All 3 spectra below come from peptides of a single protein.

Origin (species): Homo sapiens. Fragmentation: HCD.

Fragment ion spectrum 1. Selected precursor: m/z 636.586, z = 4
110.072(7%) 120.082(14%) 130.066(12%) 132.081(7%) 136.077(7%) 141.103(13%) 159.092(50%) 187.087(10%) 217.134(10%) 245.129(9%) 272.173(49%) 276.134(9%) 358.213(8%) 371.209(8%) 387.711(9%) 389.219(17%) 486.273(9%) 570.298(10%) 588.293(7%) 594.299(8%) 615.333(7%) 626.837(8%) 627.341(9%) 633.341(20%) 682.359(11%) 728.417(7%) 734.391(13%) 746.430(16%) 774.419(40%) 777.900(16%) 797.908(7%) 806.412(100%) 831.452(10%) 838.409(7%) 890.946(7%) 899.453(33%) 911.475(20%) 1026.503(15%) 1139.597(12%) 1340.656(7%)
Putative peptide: QFLPFIWGSSQLIDHPYLEPR
Confidence in the match: secure, 99%
Other candidates: none close
Matched peaks: 110.072 = imm(H); 120.082 = imm(F); 136.077 = imm(Y); 159.092 = imm(W); 217.134 = internal-PF-28; 245.129 = internal-PF; 272.173 = y2; 276.134 = b2; 358.213 = internal-FLP; 371.209 = b3-18; 387.711 = y6^2; 389.219 = b3; 486.273 = b4; 570.298 = y9^2; 615.333 = b5-18; 626.837 = y10^2; 627.341 = y10^2 13C; 633.341 = b5; 682.359 = y11-17^2; 728.417 = b6-18; 734.391 = y12^2; 746.430 = b6; 774.419 = y6; 777.900 = y13^2; 806.412 = y14^2; 890.946 = y15-17^2; 899.453 = y15^2; 911.475 = y7; 1026.503 = y8; 1139.597 = y9

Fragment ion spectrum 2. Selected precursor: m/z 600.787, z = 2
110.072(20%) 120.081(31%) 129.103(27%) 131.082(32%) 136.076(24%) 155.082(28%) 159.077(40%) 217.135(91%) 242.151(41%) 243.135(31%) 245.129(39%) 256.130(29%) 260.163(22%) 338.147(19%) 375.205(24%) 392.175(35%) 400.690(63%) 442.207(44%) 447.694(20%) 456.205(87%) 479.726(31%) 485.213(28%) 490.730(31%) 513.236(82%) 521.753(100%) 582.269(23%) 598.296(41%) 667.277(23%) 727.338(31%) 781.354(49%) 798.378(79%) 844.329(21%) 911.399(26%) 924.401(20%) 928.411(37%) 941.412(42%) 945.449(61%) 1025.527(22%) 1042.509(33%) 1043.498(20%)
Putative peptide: TGPFAEHSNQL
Confidence in the match: secure, 99%
Other candidates: none close
Matched peaks: 110.072 = imm(H); 120.081 = imm(F); 131.082 = a2; 155.082 = internal-GP; 159.077 = b2; 217.135 = internal-PF-28; 242.151 = y2-18; 243.135 = y2-17; 245.129 = internal-PF; 256.130 = b3; 260.163 = y2; 338.147 = internal-AEH; 485.213 = internal-FAEH; 513.236 = y9-17^2; 521.753 = y9^2; 582.269 = internal-PFAEH; 598.296 = y5; 727.338 = y6; 781.354 = y7-17; 798.378 = y7; 928.411 = y8-17; 941.412 = b9; 945.449 = y8; 1042.509 = y9

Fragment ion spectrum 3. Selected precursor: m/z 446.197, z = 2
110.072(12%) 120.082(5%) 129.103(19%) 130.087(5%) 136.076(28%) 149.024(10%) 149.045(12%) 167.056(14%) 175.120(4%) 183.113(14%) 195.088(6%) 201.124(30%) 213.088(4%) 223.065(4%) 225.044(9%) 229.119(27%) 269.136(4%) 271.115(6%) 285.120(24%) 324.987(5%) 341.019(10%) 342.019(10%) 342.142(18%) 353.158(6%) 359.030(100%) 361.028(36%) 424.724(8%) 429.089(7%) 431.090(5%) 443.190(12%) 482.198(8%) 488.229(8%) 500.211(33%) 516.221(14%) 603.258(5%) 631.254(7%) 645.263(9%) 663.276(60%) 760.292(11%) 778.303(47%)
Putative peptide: IDYGTGHE
Confidence in the match: secure, 99%
Other candidates: none close
Matched peaks: 110.072 = imm(H); 136.076 = imm(Y); 195.088 = internal-GH; 201.124 = a2; 229.119 = b2; 285.120 = y2; 342.142 = y3; 353.158 = internal-GTGH; 443.190 = y4; 482.198 = y5-18; 500.211 = y5; 645.263 = y6-18; 663.276 = y6; 760.292 = y7-18; 778.303 = y7

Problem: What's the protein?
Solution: Serine/threonine-protein phosphatase 2A activator (PTPA, Q15257).

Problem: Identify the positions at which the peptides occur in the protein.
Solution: IDYGTGHE (184-191), QFLPFIWGSSQLIDHPYLEPR (251-271), TGPFAEHSNQL (300-310).

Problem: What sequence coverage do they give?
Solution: Sequence coverage: 40/358 residues, 11%.